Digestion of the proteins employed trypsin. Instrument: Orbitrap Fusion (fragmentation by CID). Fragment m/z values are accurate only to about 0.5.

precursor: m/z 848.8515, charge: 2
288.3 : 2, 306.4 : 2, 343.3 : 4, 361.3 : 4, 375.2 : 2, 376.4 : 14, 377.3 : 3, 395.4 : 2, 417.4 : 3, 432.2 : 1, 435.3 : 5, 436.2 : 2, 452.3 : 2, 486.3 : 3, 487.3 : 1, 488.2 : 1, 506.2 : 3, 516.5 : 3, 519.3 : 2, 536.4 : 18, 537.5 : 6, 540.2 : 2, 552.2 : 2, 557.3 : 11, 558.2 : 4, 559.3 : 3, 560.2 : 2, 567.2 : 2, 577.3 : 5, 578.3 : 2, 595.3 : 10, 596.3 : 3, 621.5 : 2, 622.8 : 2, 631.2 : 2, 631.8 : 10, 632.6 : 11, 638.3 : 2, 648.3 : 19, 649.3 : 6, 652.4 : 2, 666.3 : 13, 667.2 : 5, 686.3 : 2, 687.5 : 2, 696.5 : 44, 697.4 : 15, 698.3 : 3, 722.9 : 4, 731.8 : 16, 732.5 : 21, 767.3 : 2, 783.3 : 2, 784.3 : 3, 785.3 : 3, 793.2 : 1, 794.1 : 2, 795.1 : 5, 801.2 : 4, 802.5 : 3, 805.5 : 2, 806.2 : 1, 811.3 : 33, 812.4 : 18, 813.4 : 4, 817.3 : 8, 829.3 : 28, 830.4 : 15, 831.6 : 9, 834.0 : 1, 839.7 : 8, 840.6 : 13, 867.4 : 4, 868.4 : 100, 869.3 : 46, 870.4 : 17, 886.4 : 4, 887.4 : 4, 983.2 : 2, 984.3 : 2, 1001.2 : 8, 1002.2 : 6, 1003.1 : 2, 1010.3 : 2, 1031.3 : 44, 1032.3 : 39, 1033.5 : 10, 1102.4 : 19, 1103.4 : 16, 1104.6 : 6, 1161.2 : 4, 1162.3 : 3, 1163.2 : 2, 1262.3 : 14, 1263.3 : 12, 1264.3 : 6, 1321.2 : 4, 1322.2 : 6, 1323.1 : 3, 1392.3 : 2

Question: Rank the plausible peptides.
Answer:
  SFAEC[Carbamidomethyl]AYGDC[Carbamidomethyl]C[Carbamidomethyl]K[TMT6plex], probability 0.99

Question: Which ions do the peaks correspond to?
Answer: 868.4 (y5+), 869.3 (y5+ isotope), 1031.3 (y6+), 696.5 (y3+ or y9++), 811.3 (y4+), 829.3 (b7+), 1102.4 (y7+), 648.3 (b6-H2O+), 536.4 (y2+), 812.4 (y4+ isotope), 1103.4 (y7+ isotope), 731.8 (y10++), 830.4 (b7+ isotope), 376.4 (y1+), 1262.3 (y8+), 666.3 (b6+), 1263.3 (y8+ isotope), 595.3 (b5+), 631.8 (y8++), 1001.2 (b9+), 537.5 (y2+ isotope), 649.3 (b6-H2O+ isotope), 1002.2 (b9+ isotope), 435.3 (b4+), 667.2 (b6+ isotope), 577.3 (b5-H2O+), 1161.2 (b10+), 886.4 (b8+), 1162.3 (b10+ isotope), 377.3 (y1+ isotope), 596.3 (b5+ isotope), 805.5 (y11++), 983.2 (b9-H2O+), 638.3 (a6+), 519.3 (y2-NH3+), 578.3 (b5-H2O+ isotope), 436.2 (b4+ isotope)

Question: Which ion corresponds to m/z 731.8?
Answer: The peak at m/z 731.8 comes from y10++, that is, the last 10 residues (AECAYGDCCK), charge 2+.